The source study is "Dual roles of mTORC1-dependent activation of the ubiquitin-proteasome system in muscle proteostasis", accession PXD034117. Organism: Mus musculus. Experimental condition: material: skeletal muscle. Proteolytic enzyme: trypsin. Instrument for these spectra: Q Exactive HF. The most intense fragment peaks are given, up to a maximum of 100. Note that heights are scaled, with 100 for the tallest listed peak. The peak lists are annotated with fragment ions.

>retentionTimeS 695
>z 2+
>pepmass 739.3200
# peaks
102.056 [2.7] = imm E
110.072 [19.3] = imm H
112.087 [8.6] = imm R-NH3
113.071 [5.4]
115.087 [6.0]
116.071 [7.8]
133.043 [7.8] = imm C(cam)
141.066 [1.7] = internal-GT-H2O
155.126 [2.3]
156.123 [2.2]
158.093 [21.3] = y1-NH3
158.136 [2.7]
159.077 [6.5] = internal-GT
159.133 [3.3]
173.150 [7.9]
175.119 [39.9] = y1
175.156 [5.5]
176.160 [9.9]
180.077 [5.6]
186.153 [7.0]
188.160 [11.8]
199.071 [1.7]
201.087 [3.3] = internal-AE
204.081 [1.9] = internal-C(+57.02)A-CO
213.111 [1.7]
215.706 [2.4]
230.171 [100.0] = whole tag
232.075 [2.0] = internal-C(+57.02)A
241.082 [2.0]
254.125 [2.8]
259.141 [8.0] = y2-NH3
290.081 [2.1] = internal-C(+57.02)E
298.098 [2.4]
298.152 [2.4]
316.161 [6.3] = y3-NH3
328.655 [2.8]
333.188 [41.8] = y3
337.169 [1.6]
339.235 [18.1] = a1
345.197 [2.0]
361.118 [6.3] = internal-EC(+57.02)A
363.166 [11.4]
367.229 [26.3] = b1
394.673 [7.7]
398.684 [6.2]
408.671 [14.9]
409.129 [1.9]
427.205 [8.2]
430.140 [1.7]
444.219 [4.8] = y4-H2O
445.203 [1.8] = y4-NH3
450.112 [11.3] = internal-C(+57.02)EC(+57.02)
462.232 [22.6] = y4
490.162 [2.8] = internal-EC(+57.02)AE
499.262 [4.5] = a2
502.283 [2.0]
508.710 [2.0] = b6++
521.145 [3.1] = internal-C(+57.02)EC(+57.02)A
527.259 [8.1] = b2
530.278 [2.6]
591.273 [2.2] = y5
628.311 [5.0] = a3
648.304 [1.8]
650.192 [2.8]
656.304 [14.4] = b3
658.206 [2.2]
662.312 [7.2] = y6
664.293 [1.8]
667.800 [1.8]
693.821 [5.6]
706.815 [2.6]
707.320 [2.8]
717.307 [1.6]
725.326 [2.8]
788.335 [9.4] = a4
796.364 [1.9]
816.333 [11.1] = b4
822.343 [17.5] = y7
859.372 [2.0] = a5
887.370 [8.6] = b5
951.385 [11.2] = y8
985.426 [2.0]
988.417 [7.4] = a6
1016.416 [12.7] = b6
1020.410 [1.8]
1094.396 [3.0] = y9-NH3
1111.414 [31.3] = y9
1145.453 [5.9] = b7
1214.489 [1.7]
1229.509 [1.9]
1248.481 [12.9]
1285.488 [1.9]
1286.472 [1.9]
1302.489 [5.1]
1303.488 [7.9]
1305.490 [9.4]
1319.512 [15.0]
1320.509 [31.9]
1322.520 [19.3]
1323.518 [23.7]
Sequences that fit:
1. (+229.16)-HC(+57.02)EC(+57.02)AEEGTR (90%)
PTMs: a TMT 6/10/11-plex tag on the N-terminus, carbamidomethylation on C2 and carbamidomethylation on C4; Chemical formula: C54[13C]4H93N18[15N]O22S2; Theoretical neutral mass: 1476.6289 Da; Matched intensity: 63%; Organism: Mus musculus